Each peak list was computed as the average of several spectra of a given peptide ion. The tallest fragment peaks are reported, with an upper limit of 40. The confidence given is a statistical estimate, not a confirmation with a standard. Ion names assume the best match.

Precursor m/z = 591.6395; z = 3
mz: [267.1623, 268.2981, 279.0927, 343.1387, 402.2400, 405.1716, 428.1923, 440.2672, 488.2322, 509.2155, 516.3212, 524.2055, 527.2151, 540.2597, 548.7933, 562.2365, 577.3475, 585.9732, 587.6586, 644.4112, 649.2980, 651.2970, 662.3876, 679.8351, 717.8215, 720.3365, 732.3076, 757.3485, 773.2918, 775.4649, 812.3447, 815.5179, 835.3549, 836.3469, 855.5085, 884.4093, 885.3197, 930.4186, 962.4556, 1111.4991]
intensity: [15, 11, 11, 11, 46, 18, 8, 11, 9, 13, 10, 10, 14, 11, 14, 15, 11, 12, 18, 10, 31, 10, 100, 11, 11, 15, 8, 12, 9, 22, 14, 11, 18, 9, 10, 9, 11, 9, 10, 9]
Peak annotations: 662.39 -> y6, 402.24 -> y4, 649.30 -> b6, 775.46 -> y7, 405.17 -> internal AADF, 835.35 -> b8, 720.34 -> b7, 279.09 -> internal DY, 836.35 -> b8 isotope, 1111.50 -> b10
Shortlist:
1. MAADFLADYIFLAVGR, probability 90%
PTMs: none | Elemental formula: C83H125N19O22S | Matched intensity: 45% | Order not shown by the fragments: M1-L6, F11-L12, A13-R16

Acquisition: The sample derives from Zea mays. Ion dissociation was performed by CID.